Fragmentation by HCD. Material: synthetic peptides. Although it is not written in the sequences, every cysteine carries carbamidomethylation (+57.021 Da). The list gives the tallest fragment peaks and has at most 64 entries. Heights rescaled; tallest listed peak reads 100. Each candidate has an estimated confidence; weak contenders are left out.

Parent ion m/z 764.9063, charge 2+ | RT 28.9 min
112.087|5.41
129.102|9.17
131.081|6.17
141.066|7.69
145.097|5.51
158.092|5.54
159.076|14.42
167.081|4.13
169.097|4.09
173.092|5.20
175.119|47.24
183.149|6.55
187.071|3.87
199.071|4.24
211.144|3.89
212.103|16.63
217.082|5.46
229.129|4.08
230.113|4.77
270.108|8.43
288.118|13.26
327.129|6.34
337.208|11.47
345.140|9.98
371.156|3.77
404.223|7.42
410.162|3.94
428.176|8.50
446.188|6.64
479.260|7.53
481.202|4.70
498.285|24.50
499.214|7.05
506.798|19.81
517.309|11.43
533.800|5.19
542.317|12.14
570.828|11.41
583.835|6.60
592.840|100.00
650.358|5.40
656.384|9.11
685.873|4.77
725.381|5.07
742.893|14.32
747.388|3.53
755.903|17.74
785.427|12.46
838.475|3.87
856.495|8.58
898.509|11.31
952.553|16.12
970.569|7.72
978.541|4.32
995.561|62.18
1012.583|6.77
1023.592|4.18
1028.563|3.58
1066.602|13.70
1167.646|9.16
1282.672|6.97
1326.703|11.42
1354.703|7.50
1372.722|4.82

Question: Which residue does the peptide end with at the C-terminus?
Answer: The residue is arginine (R).

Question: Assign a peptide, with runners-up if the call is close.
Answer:
#1 GTADTAPLERISAAR (0.99)

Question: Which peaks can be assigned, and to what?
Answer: 592.840 (y11++) | 995.561 (y9-NH3) | 175.119 (y1) | 498.285 (y9-NH3++) | 506.798 (y9++) | 755.903 (prec-H2O++) | 212.103 (b3-H2O) | 159.076 (b2) | 1066.602 (y10-NH3) | 288.118 (TAD internal) | 785.427 (y7-NH3) | 542.317 (y10++) | 517.309 (y5) | 1326.703 (a14) | 898.509 (y8-NH3) | 345.140 (b4) | 1167.646 (y11-NH3) | 656.384 (y6-NH3) | 428.176 (b5-H2O) | 270.108 (TAD-H2O internal) | 141.066 (b2-H2O) | 1354.703 (b14) | 404.223 (y4) | 499.214 (b6-H2O) | 1282.672 (y12-NH3) | 1012.583 (y9) | 446.188 (b5) | 583.835 (y11-H2O++) | 183.149 (PL-CO internal) | 327.129 (b4-H2O) | 131.081 (a2) | 158.092 (y1-NH3) | 145.097 (TA-CO internal) | 217.082 (DT internal) | 112.087 (immonium R-NH3) | 650.358 (y12++) | 173.092 (TA internal) | 533.800 (y10-NH3++) | 230.113 (b3) | 685.873 (y13++) | 199.071 (DT-H2O internal) | 169.097 (AP internal) | 229.129 (y2-NH3) | 211.144 (PL internal) | 187.071 (AD internal)

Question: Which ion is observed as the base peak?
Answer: Ion y11++ is the peak at m/z 592.840: the last 11 residues (TAPLERISAAR), charge 2+.

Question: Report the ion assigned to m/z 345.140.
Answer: The peak at m/z 345.140 is assigned to b4, which represents the first 4 residues (GTAD), charge 1+.

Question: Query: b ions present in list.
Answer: b2, b3, b4, b5 and b14.

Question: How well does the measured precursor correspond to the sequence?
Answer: The theoretical value, m/z 764.9075, yields a relative error of -1.6 ppm.